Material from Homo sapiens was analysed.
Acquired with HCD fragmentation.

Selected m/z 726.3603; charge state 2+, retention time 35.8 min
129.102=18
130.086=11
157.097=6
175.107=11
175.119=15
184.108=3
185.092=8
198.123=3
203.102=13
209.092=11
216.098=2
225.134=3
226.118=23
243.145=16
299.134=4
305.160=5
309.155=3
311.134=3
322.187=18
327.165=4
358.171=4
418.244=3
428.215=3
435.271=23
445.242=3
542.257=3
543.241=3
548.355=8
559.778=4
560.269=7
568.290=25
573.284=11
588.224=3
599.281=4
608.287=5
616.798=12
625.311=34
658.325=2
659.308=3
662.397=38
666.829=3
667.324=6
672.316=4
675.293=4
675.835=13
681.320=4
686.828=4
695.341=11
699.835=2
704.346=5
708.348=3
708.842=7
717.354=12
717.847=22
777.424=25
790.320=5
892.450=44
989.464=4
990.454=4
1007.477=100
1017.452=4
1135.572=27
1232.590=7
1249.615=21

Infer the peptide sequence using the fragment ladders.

The precursor sits at m/z 726.3603 with charge 2+, so the neutral mass is 1450.706 Da.

Here is the y series, read from the C-terminus and starting from water plus a proton (19.018):
y1 175.119: +156.101 = R
y2 322.187: +147.068 = F
y3 435.271: +113.084 = L/I
y4 548.355: +113.084 = L/I
y5 662.397: +114.042 = N
y6 777.424: +115.027 = D
y7 892.450: +115.026 = D
y8 1007.477: +115.027 = D
y9 1135.572: +128.095 = K
y10 1249.615: +114.043 = N
From the last y ion up to MH+: 202.10 = a gap consistent with T + T

The b ions, taken from the N-terminus, build up from a proton (1.007):
b2 203.102: +202.095 = possibly A + M, or T + T (order not shown)
b4 445.242: +242.140 = possibly E + L/I, or K + N (order not shown)
b5 560.269: +115.027 = D
b6 675.293: +115.024 = D
b7 790.320: +115.027 = D
b9 1017.452: +227.132 = possibly A + R, or L/I + N, or Q + V (order not shown)
Beyond the last b ion, up to the whole peptide (MH+, less water): 416.25 = an unassigned stretch

Combined: [202.095]NKDDDNLLFR. These steps give only the mass of each gap. Leu and Ile weigh the same, so both are written L.

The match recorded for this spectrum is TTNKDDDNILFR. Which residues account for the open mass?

Gap 202.095 -> TT (202.095)
Peptide mass: 1450.705 Da (calculated).

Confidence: 99%
Ions assigned:
a2: 175.11
y1: 175.12
b2-H2O: 185.09
b2: 203.10
int(TN): 216.10
int(NK): 243.15
b3-H2O: 299.13
y2-NH3: 305.16
y2: 322.19
int(NKD): 358.17
y3-NH3: 418.24
b4-NH3: 428.22
y3: 435.27
b4: 445.24
b5-H2O: 542.26
b5-NH3: 543.24
y4: 548.36
y9-NH3++: 559.78
b5: 560.27
y9++: 568.29
y10-NH3++: 616.80
y10++: 625.31
y5: 662.40
y11-H2O++: 666.83
y11-NH3++: 667.32
b6: 675.29
y11++: 675.84
precursor-H2O++: 717.35
precursor-NH3++: 717.85
y6: 777.42
b7: 790.32
y7: 892.45
y8-H2O: 989.46
y8-NH3: 990.45
y8: 1007.48
b9: 1017.45
y9: 1135.57
y10-NH3: 1232.59
y10: 1249.62